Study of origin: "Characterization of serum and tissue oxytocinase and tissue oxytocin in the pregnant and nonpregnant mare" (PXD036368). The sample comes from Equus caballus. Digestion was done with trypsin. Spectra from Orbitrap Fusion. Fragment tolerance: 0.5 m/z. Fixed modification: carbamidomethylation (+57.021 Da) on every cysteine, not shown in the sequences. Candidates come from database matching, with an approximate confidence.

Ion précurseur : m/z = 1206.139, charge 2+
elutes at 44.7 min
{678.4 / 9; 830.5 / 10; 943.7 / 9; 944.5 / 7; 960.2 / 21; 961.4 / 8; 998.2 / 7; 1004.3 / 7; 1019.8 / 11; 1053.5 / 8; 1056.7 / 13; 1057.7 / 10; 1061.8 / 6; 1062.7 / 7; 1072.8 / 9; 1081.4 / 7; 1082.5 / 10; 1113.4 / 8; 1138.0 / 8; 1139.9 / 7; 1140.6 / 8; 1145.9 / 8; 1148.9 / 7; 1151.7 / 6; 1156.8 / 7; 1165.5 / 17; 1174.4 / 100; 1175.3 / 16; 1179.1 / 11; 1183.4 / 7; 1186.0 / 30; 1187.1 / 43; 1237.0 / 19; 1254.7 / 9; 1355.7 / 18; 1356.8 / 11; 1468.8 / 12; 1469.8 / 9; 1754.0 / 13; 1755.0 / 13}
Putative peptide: SVTELKGDIITNTM[+15.9949]TLGDIVFK (prob. 0.90)
Elemental formula: C106H179N25O36S
Calculated mass: 2410.2665 Da
Explained intensity: 32%
Bonds covered: 9 of 21
Protein: Fatty acid-binding protein, liver (FABP1, F6UL59)
Protein positions: 99-120
Species: Equus caballus
Residues whose order the peaks leave open: S1-V2, L5-K6, G7-D8, N12-L16, G17-K22
What each peak is: y6+ at 678.4 | y11+ at 1254.7 | y12+ at 1355.7 | y13+ at 1468.8 | y16+ at 1754.0 | y18++ at 998.2 | y19++ at 1062.7 | y20++ at 1113.4 | b8+ at 830.5 | b9+ at 943.7 | b10+ at 1056.7 | y19-H2O++ at 1053.5 | b9+ iso1 at 944.5 | b10+ iso1 at 1057.7 | y12+ iso1 at 1356.8 | y13+ iso1 at 1469.8 | y16+ iso1 at 1755.0